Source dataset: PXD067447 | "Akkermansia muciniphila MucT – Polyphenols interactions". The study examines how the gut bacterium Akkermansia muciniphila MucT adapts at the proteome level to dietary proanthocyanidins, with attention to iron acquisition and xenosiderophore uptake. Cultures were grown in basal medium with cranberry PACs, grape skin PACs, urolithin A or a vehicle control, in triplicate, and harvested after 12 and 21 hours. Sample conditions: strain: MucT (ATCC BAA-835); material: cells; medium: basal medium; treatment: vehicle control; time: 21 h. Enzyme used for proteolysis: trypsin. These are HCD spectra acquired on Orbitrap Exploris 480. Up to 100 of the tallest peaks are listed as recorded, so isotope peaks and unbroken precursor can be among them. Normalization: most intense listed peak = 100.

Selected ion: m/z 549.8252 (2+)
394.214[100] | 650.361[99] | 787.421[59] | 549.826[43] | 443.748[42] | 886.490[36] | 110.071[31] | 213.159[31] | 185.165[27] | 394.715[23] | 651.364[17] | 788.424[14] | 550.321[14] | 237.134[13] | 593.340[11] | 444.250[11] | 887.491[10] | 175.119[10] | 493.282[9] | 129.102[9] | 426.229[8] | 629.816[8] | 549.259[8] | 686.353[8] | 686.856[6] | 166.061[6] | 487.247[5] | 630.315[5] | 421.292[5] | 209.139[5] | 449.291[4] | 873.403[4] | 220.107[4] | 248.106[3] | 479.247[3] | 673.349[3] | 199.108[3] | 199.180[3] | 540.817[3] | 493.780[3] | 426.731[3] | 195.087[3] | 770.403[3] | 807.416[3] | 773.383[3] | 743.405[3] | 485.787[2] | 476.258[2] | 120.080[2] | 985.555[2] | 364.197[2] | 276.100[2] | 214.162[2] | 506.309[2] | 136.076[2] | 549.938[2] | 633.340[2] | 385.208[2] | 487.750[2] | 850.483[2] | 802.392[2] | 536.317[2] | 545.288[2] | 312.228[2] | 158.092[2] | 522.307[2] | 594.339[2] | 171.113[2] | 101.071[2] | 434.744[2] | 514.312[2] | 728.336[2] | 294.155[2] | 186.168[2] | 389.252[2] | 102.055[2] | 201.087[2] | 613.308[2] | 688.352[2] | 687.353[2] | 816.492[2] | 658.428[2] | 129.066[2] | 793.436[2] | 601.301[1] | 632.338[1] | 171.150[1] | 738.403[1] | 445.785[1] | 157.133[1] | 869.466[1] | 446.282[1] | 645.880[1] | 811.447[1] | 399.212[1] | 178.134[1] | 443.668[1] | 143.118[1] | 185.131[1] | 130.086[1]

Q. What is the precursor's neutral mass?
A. Neutral mass = 2 × (m/z − 1.00728) = 1097.636 Da.

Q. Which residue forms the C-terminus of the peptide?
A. Arginine, i.e. R.

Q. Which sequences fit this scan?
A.
#1 LVVHGGFTLR (99%)

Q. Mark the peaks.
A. 394.214 y_7 2+, 650.361 y_6, 787.421 y_7, 549.826 precursor 2+, 443.748 y_8 2+, 886.490 y_8, 110.071 Imm-H, 213.159 b_2, 185.165 a_2, 394.715 y_7 2+ isotope, 651.364 y_6 isotope, 788.424 y_7 isotope, 237.134 int(VH), 593.340 y_5, 444.250 y_8 2+ isotope, 887.491 y_8 isotope, 175.119 y_1, 493.282 y_9 2+, 421.292 a_4, 209.139 int(VH-CO), 449.291 b_4, 540.817 precursor-H2O 2+, 493.780 y_9 2+ isotope, 195.087 int(HG), 120.080 Imm-F, 985.555 y_9, 214.162 b_2 isotope, 506.309 b_5, 633.340 y_6-NH3, 385.208 y_7-H2O 2+, 536.317 y_4, 312.228 b_3, 158.092 y_1-NH3, 594.339 y_5 isotope, 434.744 y_8-H2O 2+, 294.155 int(VHG), 186.168 a_2 isotope, 389.252 y_3, 793.436 b_8-H2O, 869.466 y_8-NH3, 811.447 b_8

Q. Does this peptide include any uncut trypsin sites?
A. No missed cleavages.

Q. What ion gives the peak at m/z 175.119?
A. m/z 175.119 is due to y_1, that is, the last residue (R), charge 1+.

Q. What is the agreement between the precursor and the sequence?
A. Computed m/z 549.8246, giving +1.2 ppm error.

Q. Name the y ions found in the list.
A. y1, y3, y4, y5, y6, y7, y8 and y9.